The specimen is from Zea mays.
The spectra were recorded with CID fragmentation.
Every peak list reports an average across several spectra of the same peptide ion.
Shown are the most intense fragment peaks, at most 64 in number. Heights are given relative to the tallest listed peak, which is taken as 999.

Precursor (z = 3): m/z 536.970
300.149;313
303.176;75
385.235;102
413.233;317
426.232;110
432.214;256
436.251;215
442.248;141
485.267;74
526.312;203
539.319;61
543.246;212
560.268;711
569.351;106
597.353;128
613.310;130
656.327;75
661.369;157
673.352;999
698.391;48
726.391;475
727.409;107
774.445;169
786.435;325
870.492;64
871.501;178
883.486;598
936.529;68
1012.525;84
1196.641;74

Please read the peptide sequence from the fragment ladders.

The precursor ion (m/z 536.970, charge 3+) has a neutral mass of 1607.888 Da.

y series (read from the C-terminus; start 19.018, water plus a proton):
y2 303.176: +284.158 = a mass that would fit Q + R
y3 432.214: +129.038 = E
y4 560.268: +128.054 = Q
y5 673.352: +113.084 = L/I
y6 786.435: +113.083 = L/I
y7 883.486: +97.051 = P
y8 1012.525: +129.039 = E
y10 1196.641: +184.116 = a mass that would fit A + L/I
Gap from the last y ion to MH+: 412.25 = unidentified residues

Reading from the N-terminal end, the b series starts at a proton (1.007):
b? 300.149: +299.142 = unidentified residues
b? 413.233: +113.084 = L/I
b? 526.312: +113.079 = L/I
b? 597.353: +71.041 = A
b? 726.391: +129.038 = E
b? 936.529: +210.138 = a mass that would fit L/I + P

So far the sequence reads (299.142 Da)LLAEPLLQE(284.158 Da), with masses in place of the unread parts. L = Leu or Ile.

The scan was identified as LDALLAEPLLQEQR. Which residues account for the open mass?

299.142 = LDA (calculated 299.148)
284.158 = QR (calculated 284.160)
Calculated mass 1607.888 Da; observed 1607.888 Da.

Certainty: secure, 99%
Identified fragments:
* 673.352 = y(5)
* 560.268 = y(4)
* 883.486 = y(7)
* 726.391 = b(7)
* 786.435 = y(6)
* 413.233 = b(4)
* 300.149 = b(3)
* 432.214 = y(3)
* 543.246 = y(4)-NH3
* 526.312 = b(5)
* 442.248 = y(7)^2+
* 597.353 = b(6)
* 569.351 = a(6)
* 385.235 = a(4)
* 1012.525 = y(8)
* 656.327 = y(5)-NH3
* 303.176 = y(2)
* 1196.641 = y(10)
* 936.529 = b(9)
* 698.391 = a(7)